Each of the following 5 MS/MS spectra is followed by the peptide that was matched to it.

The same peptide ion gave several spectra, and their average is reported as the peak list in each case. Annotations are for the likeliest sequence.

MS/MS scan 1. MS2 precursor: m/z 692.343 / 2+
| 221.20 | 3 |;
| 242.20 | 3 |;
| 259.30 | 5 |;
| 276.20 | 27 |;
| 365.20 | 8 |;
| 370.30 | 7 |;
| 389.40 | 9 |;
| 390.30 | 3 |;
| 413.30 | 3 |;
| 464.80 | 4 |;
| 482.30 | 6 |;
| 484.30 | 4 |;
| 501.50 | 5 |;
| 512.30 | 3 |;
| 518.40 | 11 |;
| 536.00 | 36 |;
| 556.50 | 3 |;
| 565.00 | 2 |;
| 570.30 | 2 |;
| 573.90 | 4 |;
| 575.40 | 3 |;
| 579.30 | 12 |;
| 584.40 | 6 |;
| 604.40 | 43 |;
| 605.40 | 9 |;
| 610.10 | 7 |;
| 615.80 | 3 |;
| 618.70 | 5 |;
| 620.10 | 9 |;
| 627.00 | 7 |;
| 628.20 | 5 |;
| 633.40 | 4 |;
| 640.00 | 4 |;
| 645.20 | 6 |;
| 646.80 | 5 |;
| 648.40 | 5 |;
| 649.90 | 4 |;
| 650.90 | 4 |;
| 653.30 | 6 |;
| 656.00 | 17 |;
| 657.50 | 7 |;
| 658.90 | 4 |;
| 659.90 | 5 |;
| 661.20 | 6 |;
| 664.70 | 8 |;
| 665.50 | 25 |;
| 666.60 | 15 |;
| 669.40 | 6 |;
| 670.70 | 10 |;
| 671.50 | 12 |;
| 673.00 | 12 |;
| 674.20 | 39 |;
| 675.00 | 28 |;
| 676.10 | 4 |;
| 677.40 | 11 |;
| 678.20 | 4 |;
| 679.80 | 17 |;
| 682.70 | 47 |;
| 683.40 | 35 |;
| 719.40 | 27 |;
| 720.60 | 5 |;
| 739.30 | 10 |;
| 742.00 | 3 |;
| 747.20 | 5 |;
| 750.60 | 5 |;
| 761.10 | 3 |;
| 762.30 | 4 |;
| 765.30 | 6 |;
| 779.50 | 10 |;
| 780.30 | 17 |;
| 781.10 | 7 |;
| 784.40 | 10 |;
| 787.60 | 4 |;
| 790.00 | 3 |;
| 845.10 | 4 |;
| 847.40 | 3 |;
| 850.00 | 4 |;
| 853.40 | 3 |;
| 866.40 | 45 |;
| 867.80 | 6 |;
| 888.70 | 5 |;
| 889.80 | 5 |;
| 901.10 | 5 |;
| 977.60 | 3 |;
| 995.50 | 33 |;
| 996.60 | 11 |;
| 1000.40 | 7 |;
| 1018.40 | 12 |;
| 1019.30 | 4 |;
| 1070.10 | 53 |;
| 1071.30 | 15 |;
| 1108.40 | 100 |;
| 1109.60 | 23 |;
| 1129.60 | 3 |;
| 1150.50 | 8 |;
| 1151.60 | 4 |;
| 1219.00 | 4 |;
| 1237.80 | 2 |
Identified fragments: 276.20 [b2+] | 389.40 [b3+] | 390.30 [b3+ iso1] | 518.40 [b4+] | 604.40 [y6+] | 605.40 [y6+ iso1] | 648.40 [b5-NH3+] | 665.50 [b5+] | 683.40 [parent-H2O++] | 719.40 [y7+] | 720.60 [y7+ iso1] | 762.30 [b6-H2O+] | 780.30 [b6+] | 866.40 [y8+] | 995.50 [y9+] | 996.60 [y9+ iso1] | 1108.40 [y10+] | 1109.60 [y10+ iso1] | 1150.50 [b10+] | 1151.60 [b10+ iso1] | 1237.80 [b11+]
Proposed sequence: FQLEFDPSSVSK
Est. probability: 99%
Formula: C63H94N14O21
Calculated mass: 1382.6718 Da
Intensity explained: 41%
Bond coverage: 7 of 11

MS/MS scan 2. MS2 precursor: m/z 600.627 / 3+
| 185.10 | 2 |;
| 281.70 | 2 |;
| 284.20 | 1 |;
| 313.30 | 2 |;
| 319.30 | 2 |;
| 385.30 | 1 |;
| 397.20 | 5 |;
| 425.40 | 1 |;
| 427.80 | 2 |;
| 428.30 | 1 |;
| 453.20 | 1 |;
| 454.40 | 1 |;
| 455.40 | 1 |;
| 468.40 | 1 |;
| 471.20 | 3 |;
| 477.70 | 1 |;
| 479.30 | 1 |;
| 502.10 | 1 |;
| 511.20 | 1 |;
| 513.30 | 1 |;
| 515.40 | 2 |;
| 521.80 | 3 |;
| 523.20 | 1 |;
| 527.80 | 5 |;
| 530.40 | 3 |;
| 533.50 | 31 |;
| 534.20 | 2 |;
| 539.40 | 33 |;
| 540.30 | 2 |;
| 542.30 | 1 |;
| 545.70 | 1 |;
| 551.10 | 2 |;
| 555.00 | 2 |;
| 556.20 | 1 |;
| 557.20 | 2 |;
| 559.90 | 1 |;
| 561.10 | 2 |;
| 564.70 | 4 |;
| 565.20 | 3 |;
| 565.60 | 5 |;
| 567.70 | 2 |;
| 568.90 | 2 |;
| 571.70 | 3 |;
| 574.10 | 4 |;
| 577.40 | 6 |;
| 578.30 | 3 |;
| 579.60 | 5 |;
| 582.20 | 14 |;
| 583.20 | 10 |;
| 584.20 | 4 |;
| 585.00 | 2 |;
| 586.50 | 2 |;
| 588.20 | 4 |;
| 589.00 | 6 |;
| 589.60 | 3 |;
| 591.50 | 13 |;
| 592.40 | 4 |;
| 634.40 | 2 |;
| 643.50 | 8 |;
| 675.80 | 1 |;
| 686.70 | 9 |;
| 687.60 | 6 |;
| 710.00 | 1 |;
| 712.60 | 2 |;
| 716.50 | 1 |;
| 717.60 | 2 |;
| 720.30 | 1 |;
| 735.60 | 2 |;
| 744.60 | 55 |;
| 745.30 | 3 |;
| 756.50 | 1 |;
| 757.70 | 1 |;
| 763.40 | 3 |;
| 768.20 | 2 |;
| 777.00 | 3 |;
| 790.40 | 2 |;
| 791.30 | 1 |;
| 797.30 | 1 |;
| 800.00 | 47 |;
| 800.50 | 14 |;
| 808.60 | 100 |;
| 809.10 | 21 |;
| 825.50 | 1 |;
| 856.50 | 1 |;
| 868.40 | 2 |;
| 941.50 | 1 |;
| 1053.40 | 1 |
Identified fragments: 185.10 [b2+] | 471.20 [y8++] | 527.80 [y9++] | 533.50 [y15-H2O+++] | 539.40 [y15+++] | 582.20 [b12++] | 643.50 [y12++] | 686.70 [y13++] | 744.60 [y14++] | 763.40 [b15++] | 808.60 [y15++]
Proposed sequence: ALQDSSGSLSESDTFKK
Est. probability: 99%
Formula: C75H122N20O31
Calculated mass: 1798.8585 Da
Intensity explained: 50%
Bond coverage: 8 of 16

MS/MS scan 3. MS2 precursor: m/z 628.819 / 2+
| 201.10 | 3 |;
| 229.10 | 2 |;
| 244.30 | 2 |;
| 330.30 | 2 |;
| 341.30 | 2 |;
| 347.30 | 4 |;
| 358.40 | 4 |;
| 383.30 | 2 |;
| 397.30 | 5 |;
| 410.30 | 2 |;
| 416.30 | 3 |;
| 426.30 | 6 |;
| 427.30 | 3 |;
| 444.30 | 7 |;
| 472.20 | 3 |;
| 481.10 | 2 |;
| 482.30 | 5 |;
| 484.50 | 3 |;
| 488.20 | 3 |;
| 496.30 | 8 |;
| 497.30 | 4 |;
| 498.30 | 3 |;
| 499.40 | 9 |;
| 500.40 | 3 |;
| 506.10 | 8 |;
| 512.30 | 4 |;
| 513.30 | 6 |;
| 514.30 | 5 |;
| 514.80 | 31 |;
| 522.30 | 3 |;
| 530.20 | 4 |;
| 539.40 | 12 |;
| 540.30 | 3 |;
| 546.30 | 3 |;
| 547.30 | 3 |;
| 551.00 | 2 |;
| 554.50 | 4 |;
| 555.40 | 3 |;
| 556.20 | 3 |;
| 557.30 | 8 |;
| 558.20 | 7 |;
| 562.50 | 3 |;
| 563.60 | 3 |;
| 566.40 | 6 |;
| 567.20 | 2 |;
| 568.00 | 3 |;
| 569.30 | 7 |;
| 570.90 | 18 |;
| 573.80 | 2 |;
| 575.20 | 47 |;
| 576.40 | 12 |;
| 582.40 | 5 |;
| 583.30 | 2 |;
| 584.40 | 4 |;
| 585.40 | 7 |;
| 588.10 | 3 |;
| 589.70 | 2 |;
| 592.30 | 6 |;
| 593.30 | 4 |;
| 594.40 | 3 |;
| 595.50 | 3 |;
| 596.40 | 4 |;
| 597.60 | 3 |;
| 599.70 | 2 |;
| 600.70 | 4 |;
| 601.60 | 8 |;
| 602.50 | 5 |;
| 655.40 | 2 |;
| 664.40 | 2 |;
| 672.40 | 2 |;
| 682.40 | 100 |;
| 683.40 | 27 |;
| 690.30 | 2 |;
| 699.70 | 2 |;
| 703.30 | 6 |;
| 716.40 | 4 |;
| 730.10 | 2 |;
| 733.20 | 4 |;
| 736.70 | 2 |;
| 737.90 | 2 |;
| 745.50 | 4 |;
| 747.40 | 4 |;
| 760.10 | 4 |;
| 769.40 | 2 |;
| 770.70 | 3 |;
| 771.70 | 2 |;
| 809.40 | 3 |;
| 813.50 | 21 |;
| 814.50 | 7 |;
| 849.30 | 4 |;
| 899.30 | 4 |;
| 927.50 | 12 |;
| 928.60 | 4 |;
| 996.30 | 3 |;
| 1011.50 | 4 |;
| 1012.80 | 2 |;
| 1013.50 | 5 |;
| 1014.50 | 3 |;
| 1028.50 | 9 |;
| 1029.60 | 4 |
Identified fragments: 201.10 [a2+] | 229.10 [b2+] | 341.30 [y3-NH3+] | 416.30 [a4+] | 426.30 [b4-H2O+] | 444.30 [b4+] | 472.20 [y4+] | 514.80 [y9++] | 557.30 [b5-H2O+] | 575.20 [b5+] | 585.40 [y5+] | 664.40 [y6-H2O+] | 672.40 [b6+] | 682.40 [y6+] | 683.40 [y6+ iso1] | 813.50 [y7+] | 814.50 [y7+ iso1] | 927.50 [y8+] | 928.60 [y8+ iso1] | 1011.50 [y9-NH3+] | 1013.50 [b9+] | 1014.50 [b9+ iso1] | 1028.50 [y9+] | 1029.60 [y9+ iso1]
Proposed sequence: DITNMPLNNPK
Est. probability: 99%
Formula: C53H89N15O18S
Calculated mass: 1255.6231 Da
Intensity explained: 51%
Bond coverage: 7 of 10

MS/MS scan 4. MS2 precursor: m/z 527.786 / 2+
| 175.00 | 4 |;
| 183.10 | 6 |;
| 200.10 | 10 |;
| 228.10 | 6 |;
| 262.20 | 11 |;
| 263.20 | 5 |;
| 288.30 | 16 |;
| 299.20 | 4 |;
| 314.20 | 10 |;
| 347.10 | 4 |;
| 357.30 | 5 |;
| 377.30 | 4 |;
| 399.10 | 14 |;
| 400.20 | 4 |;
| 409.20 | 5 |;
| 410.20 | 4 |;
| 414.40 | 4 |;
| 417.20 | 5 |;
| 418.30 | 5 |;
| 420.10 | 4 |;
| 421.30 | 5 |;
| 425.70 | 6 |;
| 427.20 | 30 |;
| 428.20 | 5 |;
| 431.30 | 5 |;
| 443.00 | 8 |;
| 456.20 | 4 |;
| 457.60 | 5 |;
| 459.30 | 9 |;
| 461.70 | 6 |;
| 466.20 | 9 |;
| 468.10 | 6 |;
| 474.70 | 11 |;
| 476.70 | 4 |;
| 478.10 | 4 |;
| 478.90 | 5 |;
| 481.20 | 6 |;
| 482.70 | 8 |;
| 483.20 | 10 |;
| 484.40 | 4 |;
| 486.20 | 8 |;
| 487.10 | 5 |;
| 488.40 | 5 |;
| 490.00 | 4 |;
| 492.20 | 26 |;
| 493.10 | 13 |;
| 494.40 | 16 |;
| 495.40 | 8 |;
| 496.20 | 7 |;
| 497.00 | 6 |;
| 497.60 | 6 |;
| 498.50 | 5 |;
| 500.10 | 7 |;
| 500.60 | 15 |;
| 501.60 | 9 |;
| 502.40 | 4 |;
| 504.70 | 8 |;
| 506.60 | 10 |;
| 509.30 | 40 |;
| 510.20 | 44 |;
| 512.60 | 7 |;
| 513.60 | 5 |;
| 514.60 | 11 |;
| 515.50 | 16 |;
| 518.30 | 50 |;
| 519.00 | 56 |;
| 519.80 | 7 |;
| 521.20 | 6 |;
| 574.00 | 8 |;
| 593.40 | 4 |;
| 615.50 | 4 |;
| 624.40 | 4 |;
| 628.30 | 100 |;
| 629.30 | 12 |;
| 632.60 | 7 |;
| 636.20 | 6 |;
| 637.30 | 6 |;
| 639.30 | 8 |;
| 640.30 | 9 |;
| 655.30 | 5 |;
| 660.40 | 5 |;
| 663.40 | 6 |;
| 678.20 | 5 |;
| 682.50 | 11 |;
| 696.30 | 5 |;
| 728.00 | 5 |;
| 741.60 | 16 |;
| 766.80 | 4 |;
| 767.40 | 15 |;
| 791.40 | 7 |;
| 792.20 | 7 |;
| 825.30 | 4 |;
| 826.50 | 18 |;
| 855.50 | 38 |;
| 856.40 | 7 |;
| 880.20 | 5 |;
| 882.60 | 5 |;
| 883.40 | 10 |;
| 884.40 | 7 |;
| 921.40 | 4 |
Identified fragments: 175.00 [y1+] | 183.10 [b2-NH3+] | 200.10 [b2+] | 288.30 [y2+] | 314.20 [b3+] | 409.20 [b4-H2O+] | 427.20 [b4+] | 428.20 [b4+ iso1] | 492.20 [y8++] | 519.00 [parent-H2O++] | 628.30 [y5+] | 629.30 [y5+ iso1] | 741.60 [y6+] | 767.40 [b7+] | 855.50 [y7+] | 856.40 [y7+ iso1]
Proposed sequence: AQNLPQDIR
Est. probability: 99%
Formula: C44H75N15O15
Calculated mass: 1053.5567 Da
Intensity explained: 34%
Bond coverage: 6 of 8

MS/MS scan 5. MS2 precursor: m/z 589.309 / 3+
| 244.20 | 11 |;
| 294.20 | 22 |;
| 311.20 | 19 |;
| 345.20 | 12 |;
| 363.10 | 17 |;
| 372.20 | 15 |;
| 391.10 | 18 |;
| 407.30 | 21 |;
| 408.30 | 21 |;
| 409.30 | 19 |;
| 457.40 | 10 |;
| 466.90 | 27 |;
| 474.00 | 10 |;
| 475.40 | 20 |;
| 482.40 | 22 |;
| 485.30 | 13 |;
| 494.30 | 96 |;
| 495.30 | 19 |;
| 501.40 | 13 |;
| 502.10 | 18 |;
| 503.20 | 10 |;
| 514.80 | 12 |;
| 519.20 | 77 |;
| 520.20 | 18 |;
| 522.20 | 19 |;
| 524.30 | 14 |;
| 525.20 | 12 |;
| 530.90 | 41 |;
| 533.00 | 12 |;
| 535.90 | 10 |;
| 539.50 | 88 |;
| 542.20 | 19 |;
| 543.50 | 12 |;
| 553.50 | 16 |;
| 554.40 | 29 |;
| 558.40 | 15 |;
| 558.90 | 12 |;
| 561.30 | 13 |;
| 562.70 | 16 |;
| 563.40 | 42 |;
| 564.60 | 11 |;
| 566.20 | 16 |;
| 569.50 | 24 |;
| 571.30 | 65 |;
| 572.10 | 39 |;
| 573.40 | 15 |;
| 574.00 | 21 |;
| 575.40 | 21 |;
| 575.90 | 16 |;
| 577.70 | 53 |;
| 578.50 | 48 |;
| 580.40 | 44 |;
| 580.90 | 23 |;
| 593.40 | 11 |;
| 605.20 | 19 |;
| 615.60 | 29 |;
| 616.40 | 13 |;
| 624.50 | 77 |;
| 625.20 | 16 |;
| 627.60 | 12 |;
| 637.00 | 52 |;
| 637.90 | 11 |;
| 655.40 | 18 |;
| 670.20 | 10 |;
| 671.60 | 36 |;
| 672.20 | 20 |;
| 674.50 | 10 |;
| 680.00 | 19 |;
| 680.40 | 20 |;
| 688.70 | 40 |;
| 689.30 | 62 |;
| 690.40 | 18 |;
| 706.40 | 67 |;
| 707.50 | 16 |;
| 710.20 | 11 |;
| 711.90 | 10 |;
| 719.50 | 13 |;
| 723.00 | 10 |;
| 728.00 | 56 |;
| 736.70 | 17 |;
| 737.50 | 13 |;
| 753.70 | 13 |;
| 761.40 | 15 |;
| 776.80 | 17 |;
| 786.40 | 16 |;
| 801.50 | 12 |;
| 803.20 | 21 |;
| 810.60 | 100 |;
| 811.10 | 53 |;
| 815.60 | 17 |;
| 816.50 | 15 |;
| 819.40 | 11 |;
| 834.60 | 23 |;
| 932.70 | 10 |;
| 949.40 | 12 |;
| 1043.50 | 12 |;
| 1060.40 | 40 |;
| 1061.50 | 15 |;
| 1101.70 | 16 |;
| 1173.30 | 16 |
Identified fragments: 294.20 [y2+] | 391.10 [b4+] | 407.30 [y3+] | 466.90 [b9++] | 482.40 [y8++] | 494.30 [y4+] | 495.30 [y4+ iso1] | 519.20 [b5+] | 520.20 [b5+ iso1] | 530.90 [b10++] | 539.50 [y9++] | 593.40 [y5+] | 624.50 [y11++] | 637.00 [b12++] | 671.60 [b13-H2O++] | 680.40 [b13++] | 688.70 [y12++] | 689.30 [b7+] | 690.40 [b7+ iso1] | 706.40 [y6+] | 707.50 [y6+ iso1] | 728.00 [b14-H2O++] | 810.60 [b15++] | 819.40 [y14++] | 834.60 [y7+] | 1060.40 [b10+] | 1061.50 [b10+ iso1]
Proposed sequence: AGDFQGLNEQLVSLFK
Est. probability: 99%
Formula: C80H124N20O25
Calculated mass: 1764.9046 Da
Intensity explained: 45%
Bond coverage: 12 of 15

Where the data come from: The sample comes from Schizosaccharomyces pombe. Fragmentation: CID. The fragment scans are low resolution (about ±0.5 m/z).